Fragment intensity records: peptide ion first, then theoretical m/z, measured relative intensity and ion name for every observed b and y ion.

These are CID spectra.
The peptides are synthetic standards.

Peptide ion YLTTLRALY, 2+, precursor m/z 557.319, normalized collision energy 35
837.483 ; intensité 999 y7
932.556 ; intensité 603 b8
466.782 ; intensité 488 b8 2+
277.155 ; intensité 332 b2
736.435 ; intensité 218 y6
522.303 ; intensité 191 y4
410.240 ; intensité 185 b7 2+
819.472 ; intensité 176 b7
182.081 ; intensité 176 y1
635.388 ; intensité 135 y5
378.202 ; intensité 121 b3
748.435 ; intensité 107 b6
295.165 ; intensité 54 y2
592.334 ; intensité 51 b5
419.245 ; intensité 42 y7 2+
366.202 ; intensité 25 y3
950.567 ; intensité 23 y8
479.250 ; intensité 21 b4
475.787 ; intensité 18 y8 2+
374.721 ; intensité 9 b6 2+
368.721 ; intensité 2 y6 2+
318.197 ; intensité 1 y5 2+

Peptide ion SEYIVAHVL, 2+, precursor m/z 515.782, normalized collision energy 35
814.482 ; intensité 999 y7
450.235 ; intensité 887 b8 2+
538.335 ; intensité 839 y5
493.229 ; intensité 578 b4
651.419 ; intensité 524 y6
439.266 ; intensité 489 y4
899.462 ; intensité 465 b8
380.145 ; intensité 444 b3
217.082 ; intensité 415 b2
592.298 ; intensité 270 b5
407.745 ; intensité 239 y7 2+
368.229 ; intensité 224 y3
800.394 ; intensité 207 b7
663.335 ; intensité 130 b6
400.701 ; intensité 117 b7 2+
231.170 ; intensité 70 y2
472.266 ; intensité 22 y8 2+
326.213 ; intensité 9 y6 2+
220.137 ; intensité 3 y4 2+
943.525 ; intensité 2 y8

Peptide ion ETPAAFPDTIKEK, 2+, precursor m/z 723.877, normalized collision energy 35
608.832 ; intensité 999 y11 2+
830.462 ; intensité 314 y7
977.530 ; intensité 206 y8
659.356 ; intensité 68 y12 2+
1048.567 ; intensité 66 y9
618.382 ; intensité 52 y5
617.293 ; intensité 52 b6
1216.657 ; intensité 48 y11
470.225 ; intensité 36 b5
404.250 ; intensité 14 y3
560.306 ; intensité 14 y10 2+
1119.604 ; intensité 13 y10
829.373 ; intensité 11 b8
1043.504 ; intensité 10 b10
524.787 ; intensité 9 y9 2+
489.269 ; intensité 9 y8 2+
399.187 ; intensité 9 b4
1300.642 ; intensité 8 b12
733.409 ; intensité 7 y6
276.155 ; intensité 5 y2
517.334 ; intensité 5 y4
586.303 ; intensité 4 b11 2+
231.098 ; intensité 3 b2
930.420 ; intensité 3 b9
1171.599 ; intensité 3 b11
415.735 ; intensité 2 y7 2+
650.825 ; intensité 2 b12 2+
328.150 ; intensité 1 b3
367.208 ; intensité 1 y6 2+

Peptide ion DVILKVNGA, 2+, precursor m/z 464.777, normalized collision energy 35
714.451 ; intensité 999 y7
601.367 ; intensité 511 y6
215.103 ; intensité 454 b2
328.187 ; intensité 279 b3
357.729 ; intensité 265 y7 2+
488.283 ; intensité 173 y5
441.271 ; intensité 155 b4
407.263 ; intensité 44 y8 2+
782.477 ; intensité 42 b7
668.434 ; intensité 40 b6
360.188 ; intensité 25 y4
839.499 ; intensité 25 b8
261.119 ; intensité 23 y3
569.366 ; intensité 23 b5
147.076 ; intensité 18 y2
391.742 ; intensité 7 b7 2+
301.187 ; intensité 6 y6 2+
285.186 ; intensité 1 b5 2+
813.519 ; intensité 1 y8

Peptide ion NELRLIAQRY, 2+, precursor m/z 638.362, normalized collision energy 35
516.819 ; intensité 999 y8 2+
547.825 ; intensité 165 b9 2+
763.446 ; intensité 117 y6
537.278 ; intensité 104 y4
739.446 ; intensité 91 b6
650.362 ; intensité 67 y5
938.542 ; intensité 65 b8
810.483 ; intensité 62 b7
513.278 ; intensité 43 b4
466.241 ; intensité 27 y3
357.177 ; intensité 26 b3
244.093 ; intensité 22 b2
626.362 ; intensité 20 b5
338.182 ; intensité 19 y2
581.341 ; intensité 17 y9 2+
460.277 ; intensité 13 y7 2+
469.775 ; intensité 8 b8 2+
370.227 ; intensité 5 b6 2+
382.227 ; intensité 4 y6 2+
1094.643 ; intensité 2 b9
182.081 ; intensité 2 y1
919.547 ; intensité 1 y7
1032.631 ; intensité 1 y8